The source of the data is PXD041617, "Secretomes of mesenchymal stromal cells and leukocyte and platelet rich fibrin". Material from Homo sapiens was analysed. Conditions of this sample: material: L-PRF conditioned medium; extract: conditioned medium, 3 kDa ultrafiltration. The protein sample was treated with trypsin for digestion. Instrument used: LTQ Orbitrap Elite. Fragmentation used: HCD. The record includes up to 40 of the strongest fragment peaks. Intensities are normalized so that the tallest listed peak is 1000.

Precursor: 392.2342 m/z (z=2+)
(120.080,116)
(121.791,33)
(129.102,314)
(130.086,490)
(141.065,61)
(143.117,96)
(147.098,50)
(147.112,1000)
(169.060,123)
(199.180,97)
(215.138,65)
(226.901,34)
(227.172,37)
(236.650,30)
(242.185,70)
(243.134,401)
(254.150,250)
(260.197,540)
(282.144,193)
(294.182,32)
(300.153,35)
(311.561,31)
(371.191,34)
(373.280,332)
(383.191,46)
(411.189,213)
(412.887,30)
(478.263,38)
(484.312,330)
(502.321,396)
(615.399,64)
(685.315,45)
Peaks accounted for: 147.112: y1 +K | 260.197: y2 +L | 373.280: y3 +L | 502.321: y4 +E | 615.399: y5 +L | 169.060: b2 +[-18.0106]-EG | 282.144: b3 +L | 411.189: b4 +E | 129.102: y1-H2O | 130.086: y1-NH3 | 242.185: y2-H2O | 484.312: y4-H2O | 141.065: a2 | 254.150: a3 | 383.191: a4 | 215.138: int. LE-CO | 243.134: int. LE | 300.153: int. GLE
Best hit: [-18.0106]-EGLELLK, probability 0.75
Precursor neutral mass: 782.454 Da